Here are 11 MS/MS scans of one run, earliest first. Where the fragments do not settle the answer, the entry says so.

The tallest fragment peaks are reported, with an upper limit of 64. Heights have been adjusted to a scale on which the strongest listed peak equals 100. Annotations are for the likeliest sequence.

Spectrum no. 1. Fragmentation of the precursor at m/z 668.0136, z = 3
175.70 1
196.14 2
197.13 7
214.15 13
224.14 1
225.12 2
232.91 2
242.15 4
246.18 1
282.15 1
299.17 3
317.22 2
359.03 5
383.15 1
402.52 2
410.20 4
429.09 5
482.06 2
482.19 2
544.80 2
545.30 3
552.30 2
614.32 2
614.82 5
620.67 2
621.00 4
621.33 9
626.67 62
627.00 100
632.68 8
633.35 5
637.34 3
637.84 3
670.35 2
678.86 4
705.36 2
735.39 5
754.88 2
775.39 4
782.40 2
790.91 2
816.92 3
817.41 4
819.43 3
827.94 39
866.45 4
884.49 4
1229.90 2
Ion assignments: a2 = 214.15, b2-18 = 224.14, b2-17 = 225.12, b2 = 242.15, y2 = 246.18, b3 = 299.17, y3 = 317.22, b4-17 = 410.20, y9^2+ = 545.30, y11^2+ = 637.84, b12-17^2+ = 670.35, b12^2+ = 678.86, y7 = 775.39
Peptide matches:
1. QIGQLMGQGKK[+58.0055]EEAEAVK | 0.15
2. QIGQLMGQGK[+58.0055]KEEAEAVK | 0.15
3. anything else | 0.70
Positional isomers that this scan does not fully resolve.
Neutral mass: 2001.019 Da

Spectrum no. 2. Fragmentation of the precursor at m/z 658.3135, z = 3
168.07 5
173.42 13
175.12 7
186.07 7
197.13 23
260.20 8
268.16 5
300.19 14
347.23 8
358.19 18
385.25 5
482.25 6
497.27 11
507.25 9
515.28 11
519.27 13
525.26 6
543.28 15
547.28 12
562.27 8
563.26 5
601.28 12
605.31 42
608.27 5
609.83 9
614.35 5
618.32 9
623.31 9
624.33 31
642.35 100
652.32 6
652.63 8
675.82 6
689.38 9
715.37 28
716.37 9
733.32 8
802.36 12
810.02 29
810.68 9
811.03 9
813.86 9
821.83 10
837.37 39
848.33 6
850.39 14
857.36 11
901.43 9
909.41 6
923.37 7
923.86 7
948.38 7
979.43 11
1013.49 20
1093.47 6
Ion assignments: b2 = 300.19, y3 = 347.23, y5 = 519.27, b9^2+ = 562.27, b5-18 = 605.31, y6-18 = 614.35, b5 = 623.31, p-18^3+ = 652.32, p-17^3+ = 652.63, y12^2+ = 675.82, y7 = 689.38, y13^2+ = 733.32, b14^2+ = 813.86, y15^2+ = 837.37, y8 = 850.39, y9 = 979.43, y10 = 1093.47
Peptide matches:
1. LK[+58.0055]AHDEKNEC[+58.0055]GIGDTVK | 0.40
2. anything else | 0.60
Neutral mass: 1971.919 Da

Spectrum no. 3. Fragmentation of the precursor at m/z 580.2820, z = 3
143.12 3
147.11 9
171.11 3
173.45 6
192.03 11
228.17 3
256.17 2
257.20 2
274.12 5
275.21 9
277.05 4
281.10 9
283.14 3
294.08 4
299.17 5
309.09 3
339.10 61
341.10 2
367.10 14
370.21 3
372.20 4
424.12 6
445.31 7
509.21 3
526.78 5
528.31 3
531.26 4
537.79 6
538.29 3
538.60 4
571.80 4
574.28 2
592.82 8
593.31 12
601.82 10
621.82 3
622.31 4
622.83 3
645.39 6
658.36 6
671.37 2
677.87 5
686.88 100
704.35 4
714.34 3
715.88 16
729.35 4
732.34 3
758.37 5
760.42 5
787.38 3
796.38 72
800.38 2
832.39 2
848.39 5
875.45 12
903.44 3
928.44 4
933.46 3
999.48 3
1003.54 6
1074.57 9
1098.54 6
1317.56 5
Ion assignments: nothing assigned
Peptide matches: not identified
Neutral mass: 1737.824 Da

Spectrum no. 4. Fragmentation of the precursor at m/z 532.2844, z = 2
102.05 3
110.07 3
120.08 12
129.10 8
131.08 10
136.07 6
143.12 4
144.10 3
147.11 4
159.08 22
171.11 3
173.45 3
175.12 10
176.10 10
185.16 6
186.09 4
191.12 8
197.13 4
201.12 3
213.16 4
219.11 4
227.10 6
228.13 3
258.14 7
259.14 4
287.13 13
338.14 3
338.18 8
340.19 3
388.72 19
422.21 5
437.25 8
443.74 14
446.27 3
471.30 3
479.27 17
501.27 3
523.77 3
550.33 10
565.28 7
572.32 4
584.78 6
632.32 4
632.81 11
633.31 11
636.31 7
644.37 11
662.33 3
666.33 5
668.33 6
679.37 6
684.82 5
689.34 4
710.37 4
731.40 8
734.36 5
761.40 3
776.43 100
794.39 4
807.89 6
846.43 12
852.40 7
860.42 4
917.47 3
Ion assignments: immonium E = 102.05, a2 = 131.08, immonium Y = 136.07, b2 = 159.08, y1 = 175.12, int LV-28 = 185.16, int GQ = 186.09, int LV = 213.16, int PE = 227.10, a3 = 259.14, b3 = 287.13, y2 = 338.18, y5^2+ = 340.19, y6^2+ = 388.72, y3 = 437.25, y7-18^2+ = 443.74, y4 = 550.33, y5 = 679.37, y6 = 776.43
Peptide matches:
1. TGQPELVYR with an M+1 precursor | 0.99
Modifications: none
Neutral mass: 1062.554 Da (M+1 peak)

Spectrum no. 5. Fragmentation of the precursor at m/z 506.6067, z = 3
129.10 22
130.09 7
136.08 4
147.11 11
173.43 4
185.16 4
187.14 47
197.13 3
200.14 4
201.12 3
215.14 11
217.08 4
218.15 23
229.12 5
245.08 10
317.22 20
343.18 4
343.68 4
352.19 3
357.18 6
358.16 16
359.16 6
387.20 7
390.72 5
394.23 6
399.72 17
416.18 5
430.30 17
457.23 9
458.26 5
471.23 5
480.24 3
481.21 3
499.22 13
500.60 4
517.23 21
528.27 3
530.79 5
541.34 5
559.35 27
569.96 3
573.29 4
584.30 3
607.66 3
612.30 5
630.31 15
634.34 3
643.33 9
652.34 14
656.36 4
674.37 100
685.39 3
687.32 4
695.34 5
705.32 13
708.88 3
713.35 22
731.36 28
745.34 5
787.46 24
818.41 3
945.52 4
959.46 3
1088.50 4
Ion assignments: y1-18 = 129.10, y1-17 = 130.09, y1 = 147.11, a2 = 187.14, b2-18 = 197.13, y2-18 = 200.14, y2-17 = 201.12, b2 = 215.14, int DE-28 = 217.08, y2 = 218.15, int LD = 229.12, int DE = 245.08, y3 = 317.22, b7-18^2+ = 357.18, int LDE = 358.16, int KDN[+0.9840] = 359.16, y7^2+ = 394.23, int KDN[+0.9840]G = 416.18, y4 = 430.30, int DEIV = 457.23, b4 = 458.26, b9-18^2+ = 471.23, b9^2+ = 480.24, p-18^3+ = 500.60, y5-18 = 541.34, y5 = 559.35, b5 = 573.29, b6-18 = 612.30, b6 = 630.31, y12-18^2+ = 643.33, y12^2+ = 652.34, y6-18 = 656.36, y6 = 674.37, y13^2+ = 708.88, b7-18 = 713.35, b7 = 731.36, y7 = 787.46, y9 = 945.52, b9 = 959.46, b10 = 1088.50
Peptide matches:
1. TLKDN[+0.9840]GTLDEIVAK | 0.99
Modifications: deamidation on N5
Precursor mass error: -0.1 ppm
Source protein: Basic amino acid ABC transporter substrate-binding protein (WMQ36_02350, A0ABV1D088)
Neutral mass: 1516.798 Da

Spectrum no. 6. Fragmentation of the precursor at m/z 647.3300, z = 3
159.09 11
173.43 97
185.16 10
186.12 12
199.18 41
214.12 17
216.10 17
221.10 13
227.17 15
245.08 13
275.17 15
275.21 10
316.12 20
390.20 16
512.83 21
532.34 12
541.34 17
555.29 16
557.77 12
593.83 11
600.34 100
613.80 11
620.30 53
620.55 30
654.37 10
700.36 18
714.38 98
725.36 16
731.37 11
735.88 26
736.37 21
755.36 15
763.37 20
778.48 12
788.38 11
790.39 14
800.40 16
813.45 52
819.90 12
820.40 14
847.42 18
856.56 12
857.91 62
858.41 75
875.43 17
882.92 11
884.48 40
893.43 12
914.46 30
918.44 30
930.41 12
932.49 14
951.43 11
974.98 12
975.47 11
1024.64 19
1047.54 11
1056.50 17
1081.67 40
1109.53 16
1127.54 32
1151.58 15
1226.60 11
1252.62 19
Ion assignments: y3 = 275.17, y4 = 390.20, y6 = 600.34, b12^2+ = 613.80, y7 = 714.38, b7-18 = 731.37, y8 = 813.45, b9-18 = 875.43, y9 = 884.48, b9 = 893.43, y10 = 1047.54, b10 = 1056.50, b11-18 = 1109.53, b11 = 1127.54, b12 = 1226.60
Peptide matches:
1. DKTGVFTGSYAVNPLN[+0.9840]GAK | 0.90
Modifications: deamidation on N16
Precursor mass error: -0.3 ppm
Source protein: leucine--tRNA ligase (CLOSTASPAR_03312, C0D223)
Neutral mass: 1938.968 Da

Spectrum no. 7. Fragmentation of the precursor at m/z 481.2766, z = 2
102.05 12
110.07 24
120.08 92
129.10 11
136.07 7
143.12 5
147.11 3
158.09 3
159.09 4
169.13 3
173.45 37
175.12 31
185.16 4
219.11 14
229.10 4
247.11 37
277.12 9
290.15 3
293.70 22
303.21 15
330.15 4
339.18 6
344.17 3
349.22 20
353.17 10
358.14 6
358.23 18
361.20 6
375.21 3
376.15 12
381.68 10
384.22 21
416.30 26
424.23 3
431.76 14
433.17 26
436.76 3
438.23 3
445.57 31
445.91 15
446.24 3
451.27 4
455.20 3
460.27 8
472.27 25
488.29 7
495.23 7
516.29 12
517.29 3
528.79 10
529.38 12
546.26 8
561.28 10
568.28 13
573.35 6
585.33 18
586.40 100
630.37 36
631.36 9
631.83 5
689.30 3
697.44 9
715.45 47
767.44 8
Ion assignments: immonium E = 102.05, immonium F = 120.08, y1-17 = 158.09, y1 = 175.12, a2 = 219.11, b2-18 = 229.10, b2 = 247.11, int FE = 277.12, y5^2+ = 293.70, y2 = 303.21, y6-18^2+ = 349.22, b3-18 = 358.14, y6^2+ = 358.23, b3 = 376.15, y3 = 416.30, y7^2+ = 431.76, b4 = 433.17, p-18^2+ = 472.27, y4 = 529.38, b5 = 546.26, y5 = 586.40, y6-18 = 697.44, y6 = 715.45
Peptide matches:
1. [+27.9949]-AFEGLLKR | 0.85
2. anything else | 0.15
Modifications: formylation on the N-terminus
Precursor mass error: -0.6 ppm
Neutral mass: 960.539 Da

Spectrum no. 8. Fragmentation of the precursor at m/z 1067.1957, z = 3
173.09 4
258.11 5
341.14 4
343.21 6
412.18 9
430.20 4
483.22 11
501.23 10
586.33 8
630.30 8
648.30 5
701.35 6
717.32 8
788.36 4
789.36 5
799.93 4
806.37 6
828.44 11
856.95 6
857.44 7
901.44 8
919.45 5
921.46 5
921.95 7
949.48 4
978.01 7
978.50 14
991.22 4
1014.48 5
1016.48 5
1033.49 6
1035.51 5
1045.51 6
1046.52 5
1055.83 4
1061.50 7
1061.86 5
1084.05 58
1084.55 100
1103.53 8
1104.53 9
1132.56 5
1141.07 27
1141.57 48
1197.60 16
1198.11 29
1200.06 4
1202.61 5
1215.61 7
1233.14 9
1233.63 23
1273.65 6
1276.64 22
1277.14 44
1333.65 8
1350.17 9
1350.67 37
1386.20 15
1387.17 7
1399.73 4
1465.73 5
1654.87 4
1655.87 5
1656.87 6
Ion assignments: int AEG = 258.11, y3 = 343.21, b5-18 = 412.18, b5 = 430.20, b6-18 = 483.22, b6 = 501.23, y6 = 586.33, b7-18 = 630.30, b7 = 648.30, y7 = 701.35, b8-18 = 717.32, b9-18 = 788.36, b9 = 806.37, y16^2+ = 828.44, y17^2+ = 856.95, b10-18 = 901.44, b10 = 919.45, y18^2+ = 921.46, y19^2+ = 978.01, y19^2+ iso1 = 978.50, b11-17 = 1016.48, b11 = 1033.49, y20^2+ = 1035.51, y21^2+ = 1084.05, y21^2+ iso1 = 1084.55, y10 = 1103.53, y10 iso1 = 1104.53, y22-17^2+ = 1132.56, y22^2+ = 1141.07, y22^2+ iso1 = 1141.57, y23^2+ = 1197.60, y23^2+ iso1 = 1198.11, y11 = 1202.61, y24^2+ = 1233.14, y12 = 1273.65, y25^2+ = 1276.64, y25^2+ iso1 = 1277.14, y26^2+ = 1350.17, y16 = 1655.87, y16 iso1 = 1656.87
Peptide matches:
1. AAEGTAFSALNPDLEGPTALAVSK[+58.0055]EDATAPAR | 0.70
2. anything else | 0.30
Neutral mass: 3198.565 Da

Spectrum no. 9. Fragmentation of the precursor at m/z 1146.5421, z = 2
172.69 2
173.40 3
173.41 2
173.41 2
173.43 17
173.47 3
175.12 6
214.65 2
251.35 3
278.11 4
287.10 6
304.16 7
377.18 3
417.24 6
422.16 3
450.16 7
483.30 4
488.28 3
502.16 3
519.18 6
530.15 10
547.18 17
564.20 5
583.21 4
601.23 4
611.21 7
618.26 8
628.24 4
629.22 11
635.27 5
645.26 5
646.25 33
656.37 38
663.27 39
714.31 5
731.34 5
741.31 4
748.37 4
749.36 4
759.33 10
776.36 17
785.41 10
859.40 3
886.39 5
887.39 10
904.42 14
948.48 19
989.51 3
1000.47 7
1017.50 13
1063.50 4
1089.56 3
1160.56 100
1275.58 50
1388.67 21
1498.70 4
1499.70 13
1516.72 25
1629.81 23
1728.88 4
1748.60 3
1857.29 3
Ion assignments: y1 = 175.12, int NY = 278.11, b3 = 287.10, y2 = 304.16, int YNV = 377.18, y3 = 417.24, a4 = 422.16, b4 = 450.16, y4 = 488.28, b5-17 = 547.18, b5 = 564.20, a6 = 635.27, b6-18 = 645.26, b6-17 = 646.25, y6 = 656.37, b6 = 663.27, b7-17 = 759.33, b7 = 776.36, y7 = 785.41, b8-17 = 887.39, b8 = 904.42, y8 = 948.48, a9 = 989.51, b9-17 = 1000.47, b9 = 1017.50, y9 = 1063.50, y10 = 1160.56, y11 = 1275.58, y12 = 1388.67, y13-18 = 1498.70, y13-17 = 1499.70, y13 = 1516.72, y14 = 1629.81, y15 = 1728.88
Peptide matches:
1. N[+0.9840]GNYNVIQIDPDYEPAAIER | 0.80
2. NGN[+0.9840]YNVIQIDPDYEPAAIER | 0.20
Positional isomers that this scan does not fully resolve.
Neutral mass: 2291.070 Da

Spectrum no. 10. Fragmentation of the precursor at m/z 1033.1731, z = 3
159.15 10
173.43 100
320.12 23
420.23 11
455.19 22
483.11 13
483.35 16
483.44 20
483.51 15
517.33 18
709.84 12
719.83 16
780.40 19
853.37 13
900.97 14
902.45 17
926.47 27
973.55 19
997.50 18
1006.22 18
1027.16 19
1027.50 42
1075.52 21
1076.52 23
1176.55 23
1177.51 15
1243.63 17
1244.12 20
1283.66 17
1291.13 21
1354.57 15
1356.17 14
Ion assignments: b3 = 320.12, y5 = 517.33, b12^2+ = 719.83, y14^2+ = 780.40, y17^2+ = 900.97, y9 = 973.55, p-17^3+ = 1027.16, p-17^3+ iso1 = 1027.50, b20^2+ = 1176.55, y22^2+ = 1243.63
Peptide matches:
1. FGDYKNQQEWAAVSQSFHDIIDATVVK with an M+1 precursor | 0.90
Modifications: none
Source protein: DUF2291 domain-containing protein (WMQ36_02010, A0ABV1D1X2)
Neutral mass: 3096.497 Da (M+1 peak)

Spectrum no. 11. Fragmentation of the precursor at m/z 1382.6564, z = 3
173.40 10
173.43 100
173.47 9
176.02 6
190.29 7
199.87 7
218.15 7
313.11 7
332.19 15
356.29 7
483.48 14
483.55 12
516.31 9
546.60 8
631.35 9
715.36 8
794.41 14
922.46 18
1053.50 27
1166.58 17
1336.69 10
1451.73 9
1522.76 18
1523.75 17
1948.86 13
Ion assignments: y2 = 218.15, y3 = 332.19, y5 = 516.31, y6 = 631.35, b7 = 715.36, y7 = 794.41, y8 = 922.46, y9 = 1053.50, y10 = 1166.58, y12 = 1336.69, y13 = 1451.73, y14 = 1522.76, b19 = 1948.86
Peptide matches:
1. ISEEAGKPSADVWFGGTTDPYNEAVADGLLMQYDAINAK with an M+2 precursor | 0.90
Modifications: none
Source protein: ABC transporter substrate-binding protein (WMQ36_18365, A0ABV1D978)
Neutral mass: 4144.947 Da (M+2 peak)

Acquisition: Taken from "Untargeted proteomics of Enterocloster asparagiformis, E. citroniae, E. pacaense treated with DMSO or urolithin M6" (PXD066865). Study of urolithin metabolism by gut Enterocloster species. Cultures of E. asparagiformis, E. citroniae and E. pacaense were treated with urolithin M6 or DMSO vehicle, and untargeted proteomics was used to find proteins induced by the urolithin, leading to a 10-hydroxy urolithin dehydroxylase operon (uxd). Experimental condition: material: cell lysate; treatment: vehicle (DMSO); time: 4 h. Digestion was done with trypsin. These spectra were measured on Orbitrap Fusion.